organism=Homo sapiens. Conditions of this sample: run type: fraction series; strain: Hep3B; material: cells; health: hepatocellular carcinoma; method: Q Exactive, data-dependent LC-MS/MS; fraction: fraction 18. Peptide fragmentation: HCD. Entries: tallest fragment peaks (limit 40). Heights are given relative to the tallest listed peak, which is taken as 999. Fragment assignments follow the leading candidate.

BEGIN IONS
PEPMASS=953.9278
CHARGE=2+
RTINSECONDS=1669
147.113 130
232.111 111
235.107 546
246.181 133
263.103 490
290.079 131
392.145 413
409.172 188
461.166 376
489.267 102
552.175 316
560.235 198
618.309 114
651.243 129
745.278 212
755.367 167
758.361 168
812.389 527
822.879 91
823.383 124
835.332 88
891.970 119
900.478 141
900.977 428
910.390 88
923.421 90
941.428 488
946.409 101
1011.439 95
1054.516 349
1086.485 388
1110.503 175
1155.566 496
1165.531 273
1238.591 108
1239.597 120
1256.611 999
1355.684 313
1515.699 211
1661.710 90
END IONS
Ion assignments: 147.113 = y1; 246.181 = y2; 489.267 = y4; 618.309 = y5; 755.367 = y6; 812.389 = y7; 941.428 = y8; 1054.516 = y9; 1155.566 = y10; 1256.611 = y11; 1355.684 = y12; 1515.699 = y13; 758.361 = y13++; 822.879 = y14++; 263.103 = b2; 392.145 = b3; 552.175 = b4; 651.243 = b5; 923.421 = y8-H2O; 1238.591 = y11-H2O; 835.332 = b7-H2O; 235.107 = a2; 290.079 = internal EC(+57.02); 823.383 = y14++ isotope; 1239.597 = y11-H2O isotope
First choice: DFEC(+57.02)VTTLEGHENEVK
Chance of being right: 0.99
Modified residues: carbamidomethylation on C4; Error: -0.2 ppm; Share of listed intensity explained: 70%; Bonds covered: 13 of 15; Protein match: Probable cytosolic iron-sulfur protein assembly protein CIAO1 (CIAO1, O76071); Position in protein: 94-109; Measured neutral mass: 1905.841 Da